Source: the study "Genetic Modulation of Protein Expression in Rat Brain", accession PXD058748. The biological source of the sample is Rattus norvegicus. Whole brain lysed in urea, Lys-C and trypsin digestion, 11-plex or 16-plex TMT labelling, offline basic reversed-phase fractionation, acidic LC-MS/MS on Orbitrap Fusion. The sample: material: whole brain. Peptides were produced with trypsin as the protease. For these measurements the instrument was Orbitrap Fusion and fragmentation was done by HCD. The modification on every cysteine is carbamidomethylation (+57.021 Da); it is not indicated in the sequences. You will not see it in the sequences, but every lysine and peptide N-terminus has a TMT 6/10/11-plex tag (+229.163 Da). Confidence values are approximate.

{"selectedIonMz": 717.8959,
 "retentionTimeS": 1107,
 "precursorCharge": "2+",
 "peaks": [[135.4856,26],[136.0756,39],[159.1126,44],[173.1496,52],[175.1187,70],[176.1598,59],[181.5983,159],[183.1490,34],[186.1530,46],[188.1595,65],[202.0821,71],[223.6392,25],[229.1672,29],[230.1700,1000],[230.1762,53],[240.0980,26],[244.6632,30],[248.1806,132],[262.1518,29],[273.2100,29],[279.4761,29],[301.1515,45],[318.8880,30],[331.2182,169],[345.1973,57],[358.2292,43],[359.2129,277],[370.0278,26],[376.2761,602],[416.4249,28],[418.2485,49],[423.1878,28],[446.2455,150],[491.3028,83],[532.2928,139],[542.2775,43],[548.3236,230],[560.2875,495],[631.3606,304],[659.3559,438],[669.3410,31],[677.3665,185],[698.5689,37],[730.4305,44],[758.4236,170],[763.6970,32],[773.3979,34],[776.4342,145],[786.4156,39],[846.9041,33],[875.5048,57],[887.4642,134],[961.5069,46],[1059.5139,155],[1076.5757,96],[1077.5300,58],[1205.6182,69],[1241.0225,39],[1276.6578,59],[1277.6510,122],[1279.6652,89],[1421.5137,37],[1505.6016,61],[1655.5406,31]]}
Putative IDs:
1) ESNVVEGDK, secure
Modifications: only the fixed ones
Chemical formula: C55[13C]8H105N13[15N]2O22
Calculated mass: 1433.7768 Da
Mass error: +0.3 ppm
Matched intensity: 72%
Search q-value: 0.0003
Measured neutral mass: 1433.777 Da
Fragment ions:
  376.2761 y1
  491.3028 y2
  548.3236 y3
  677.3665 y4
  776.4342 y5
  875.5048 y6
  1076.5757 y8
  359.2129 b1
  446.2455 b2
  560.2875 b3
  659.3559 b4
  758.4236 b5
  887.4642 b6
  1059.5139 b8
  542.2775 b3-H2O
  331.2182 a1
  418.2485 a2
  532.2928 a3
  631.3606 a4
  730.4305 a5
  202.0821 int SN
  301.1515 int SNV
  230.1700 whole tag